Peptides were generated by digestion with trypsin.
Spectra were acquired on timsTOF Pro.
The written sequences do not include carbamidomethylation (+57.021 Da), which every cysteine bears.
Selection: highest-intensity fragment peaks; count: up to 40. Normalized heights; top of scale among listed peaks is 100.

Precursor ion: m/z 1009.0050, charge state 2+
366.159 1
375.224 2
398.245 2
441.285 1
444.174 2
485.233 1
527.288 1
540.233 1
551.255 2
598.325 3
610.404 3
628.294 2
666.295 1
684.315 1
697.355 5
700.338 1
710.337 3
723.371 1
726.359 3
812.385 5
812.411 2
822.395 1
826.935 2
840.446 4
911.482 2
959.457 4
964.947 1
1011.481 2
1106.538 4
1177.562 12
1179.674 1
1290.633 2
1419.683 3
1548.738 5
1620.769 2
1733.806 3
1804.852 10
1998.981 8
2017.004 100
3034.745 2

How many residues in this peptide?
Length: 18 residues.

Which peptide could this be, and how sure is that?
VIANAEEIAFFDGHQVEK
Estimated probability: 99%

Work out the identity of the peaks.
  375.224 y3
  398.245 b4
  444.174 internal NAEE
  598.325 b6
  697.355 y6
  710.337 y12++
  812.385 y7
  840.446 b8
  911.482 b9
  959.457 y8
  1106.538 y9
  1177.562 y10
  1290.633 y11
  1419.683 y12
  1548.738 y13
  1733.806 y15
  1804.852 y16
  2017.004 parent

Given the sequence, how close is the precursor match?
From the calculated m/z, 1009.0049, an error of +0.1 ppm follows.